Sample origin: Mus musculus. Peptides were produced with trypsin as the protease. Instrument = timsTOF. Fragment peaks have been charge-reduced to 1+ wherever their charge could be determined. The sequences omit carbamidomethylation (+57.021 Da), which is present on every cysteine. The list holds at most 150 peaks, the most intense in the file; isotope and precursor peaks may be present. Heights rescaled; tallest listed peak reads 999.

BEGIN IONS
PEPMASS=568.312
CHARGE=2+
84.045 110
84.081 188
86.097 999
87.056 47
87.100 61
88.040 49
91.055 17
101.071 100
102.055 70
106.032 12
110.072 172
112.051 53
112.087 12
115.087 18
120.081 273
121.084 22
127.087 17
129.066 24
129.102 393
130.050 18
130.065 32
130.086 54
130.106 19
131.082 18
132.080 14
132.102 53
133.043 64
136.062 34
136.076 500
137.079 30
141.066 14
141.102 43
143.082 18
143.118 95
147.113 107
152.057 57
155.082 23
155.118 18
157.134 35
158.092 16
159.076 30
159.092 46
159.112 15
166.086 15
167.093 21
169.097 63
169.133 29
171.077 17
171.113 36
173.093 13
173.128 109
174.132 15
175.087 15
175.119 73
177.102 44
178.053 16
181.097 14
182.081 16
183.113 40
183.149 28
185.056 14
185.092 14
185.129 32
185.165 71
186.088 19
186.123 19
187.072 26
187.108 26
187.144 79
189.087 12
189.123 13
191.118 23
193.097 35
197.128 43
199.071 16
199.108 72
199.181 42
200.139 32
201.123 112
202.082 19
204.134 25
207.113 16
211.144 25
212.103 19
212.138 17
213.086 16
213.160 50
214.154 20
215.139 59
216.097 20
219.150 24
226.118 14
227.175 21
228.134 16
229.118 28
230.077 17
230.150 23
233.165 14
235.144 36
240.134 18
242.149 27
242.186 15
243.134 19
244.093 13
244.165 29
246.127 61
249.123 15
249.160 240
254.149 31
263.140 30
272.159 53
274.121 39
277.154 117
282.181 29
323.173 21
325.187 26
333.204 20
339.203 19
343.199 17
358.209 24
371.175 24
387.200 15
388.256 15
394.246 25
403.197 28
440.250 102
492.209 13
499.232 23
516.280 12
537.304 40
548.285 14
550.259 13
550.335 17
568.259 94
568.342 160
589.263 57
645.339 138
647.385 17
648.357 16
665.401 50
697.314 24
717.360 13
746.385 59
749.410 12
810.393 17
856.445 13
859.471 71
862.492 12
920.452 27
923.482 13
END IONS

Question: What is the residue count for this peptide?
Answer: Residue count: 9.

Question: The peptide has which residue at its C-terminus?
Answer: Lysine, written K.

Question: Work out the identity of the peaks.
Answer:
y1 +K 147.113
y3 +LQ 388.256
y4 +C 548.285
y5 +P 645.339
y5^2+ 323.173
y6 +T 746.385
y7 +L 859.471
b2 +YL 277.154
y1-H2O 129.102
y1-NH3 130.086
a2 249.160
int(PCL) 371.175
int(PCLQ) 499.232
imm. Q-NH3 84.045
imm. K-NH3 84.081
imm. L/I 86.097
imm. Q 101.071
imm. C(cam) 133.043
imm. Y 136.076
imm. L/I M+1 87.100
imm. Y M+1 137.079

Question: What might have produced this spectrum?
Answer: YLLTPCLQK
Posterior probability: 95%
Could also be: none

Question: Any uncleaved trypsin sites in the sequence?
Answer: It has none.

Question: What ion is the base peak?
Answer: m/z 86.097 is imm. L/I: the immonium ion of leucine or isoleucine.